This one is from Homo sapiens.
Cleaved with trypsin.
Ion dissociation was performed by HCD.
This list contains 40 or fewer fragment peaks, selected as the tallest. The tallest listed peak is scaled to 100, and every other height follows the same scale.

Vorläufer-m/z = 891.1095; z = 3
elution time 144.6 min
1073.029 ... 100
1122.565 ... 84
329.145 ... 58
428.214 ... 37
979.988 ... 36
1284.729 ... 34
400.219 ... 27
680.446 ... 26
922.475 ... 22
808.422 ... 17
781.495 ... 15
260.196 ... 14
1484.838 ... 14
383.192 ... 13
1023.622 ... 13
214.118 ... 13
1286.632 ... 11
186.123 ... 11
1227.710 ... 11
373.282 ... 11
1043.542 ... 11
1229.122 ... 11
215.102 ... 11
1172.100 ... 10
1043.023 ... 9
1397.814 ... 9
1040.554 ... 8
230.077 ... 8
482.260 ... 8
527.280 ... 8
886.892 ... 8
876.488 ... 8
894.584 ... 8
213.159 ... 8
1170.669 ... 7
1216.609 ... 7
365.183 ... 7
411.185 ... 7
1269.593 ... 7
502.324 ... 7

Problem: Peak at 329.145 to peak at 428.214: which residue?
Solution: The difference is 99.069, which corresponds to valine (V), residue mass 99.068.

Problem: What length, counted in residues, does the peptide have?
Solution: Peptide length = 22 residues.

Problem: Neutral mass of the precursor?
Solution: The calculation (m/z − 1.00728) × 3 returns 2670.307 Da.

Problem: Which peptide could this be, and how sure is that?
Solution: VN[Deamidated]NVVWDLDRPLEEDC[Carbamidomethyl]TLELLK (confidence 0.85) or VNN[Deamidated]VVWDLDRPLEEDC[Carbamidomethyl]TLELLK (confidence 0.15)
Positional isomers that this scan does not fully resolve.

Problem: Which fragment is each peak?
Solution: internal-NV-CO 186.12; internal-NV 214.12; b2 215.10; internal-N[Deamidated]N 230.08; y2 260.20; b3 329.15; y3 373.28; a4 400.22; b4-NH3 411.19; b4 428.21; y4 502.32; b5 527.28; y13++ 808.42; y7 876.49; y15++ 922.48; y16++ 979.99; y17++ 1073.03; y18++ 1122.57; y19++ 1172.10; y20++ 1229.12; y21++ 1286.63
Likely interfering peptide: PTVSLGGFEITPPVVLR, 2+, precursor 891.51. Ions: y6 680.45; y7 781.50; y9 1023.62; y11 1227.71; y12 1284.73; y13 1397.81; y14 1484.84